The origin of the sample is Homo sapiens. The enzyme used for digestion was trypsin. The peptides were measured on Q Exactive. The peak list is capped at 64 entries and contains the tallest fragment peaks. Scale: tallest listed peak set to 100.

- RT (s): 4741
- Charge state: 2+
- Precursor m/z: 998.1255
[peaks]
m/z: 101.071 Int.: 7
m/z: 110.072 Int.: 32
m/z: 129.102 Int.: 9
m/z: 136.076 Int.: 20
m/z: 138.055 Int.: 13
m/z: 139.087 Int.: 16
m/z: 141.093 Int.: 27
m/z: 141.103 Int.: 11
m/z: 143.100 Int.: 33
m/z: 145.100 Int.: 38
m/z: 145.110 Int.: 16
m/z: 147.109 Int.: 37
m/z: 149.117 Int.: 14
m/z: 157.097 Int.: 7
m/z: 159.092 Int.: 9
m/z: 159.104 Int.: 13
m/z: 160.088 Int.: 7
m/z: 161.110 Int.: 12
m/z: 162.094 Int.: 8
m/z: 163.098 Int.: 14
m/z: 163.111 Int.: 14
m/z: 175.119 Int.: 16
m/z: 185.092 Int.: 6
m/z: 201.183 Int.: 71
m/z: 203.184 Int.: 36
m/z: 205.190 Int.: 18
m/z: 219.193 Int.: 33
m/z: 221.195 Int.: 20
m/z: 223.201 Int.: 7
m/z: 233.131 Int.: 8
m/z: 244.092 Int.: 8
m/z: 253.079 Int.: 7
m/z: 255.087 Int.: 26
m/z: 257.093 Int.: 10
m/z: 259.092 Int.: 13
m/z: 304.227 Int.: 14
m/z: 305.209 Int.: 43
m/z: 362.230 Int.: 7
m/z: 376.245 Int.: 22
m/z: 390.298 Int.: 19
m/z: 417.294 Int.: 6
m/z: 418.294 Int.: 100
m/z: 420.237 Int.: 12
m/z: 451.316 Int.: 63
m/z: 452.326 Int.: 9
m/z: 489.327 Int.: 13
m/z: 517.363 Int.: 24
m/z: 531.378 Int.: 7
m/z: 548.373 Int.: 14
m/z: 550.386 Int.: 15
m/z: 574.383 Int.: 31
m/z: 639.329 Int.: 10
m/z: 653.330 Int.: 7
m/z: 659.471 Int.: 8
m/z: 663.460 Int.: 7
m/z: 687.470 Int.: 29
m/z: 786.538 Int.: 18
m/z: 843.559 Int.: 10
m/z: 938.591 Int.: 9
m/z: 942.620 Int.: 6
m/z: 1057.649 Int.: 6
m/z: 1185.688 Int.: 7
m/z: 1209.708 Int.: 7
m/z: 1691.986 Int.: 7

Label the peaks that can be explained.
451.316	y(1)
550.386	y(2)
663.460	y(3)
938.591	y(5)
1209.708	y(8)
418.294	b(1)
517.363	b(2)
574.383	b(3)
687.470	b(4)
786.538	b(5)
843.559	b(6)
942.620	b(7)
1057.649	b(8)
390.298	a(1)
659.471	a(4)
101.071	Q immonium
305.209	intact tag

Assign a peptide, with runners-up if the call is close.
(itraq8)-IVGLVGVDQFLVK(itraq8) [99%]

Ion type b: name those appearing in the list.
b1, b2, b3, b4, b5, b6, b7 and b8.

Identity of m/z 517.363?
m/z: 517.363 | Ion: b(2) | Description: the first 2 residues (IV), charge 1+

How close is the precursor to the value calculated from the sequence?
The calculated m/z equals 998.1268; accordingly, the error equals -1.3 ppm.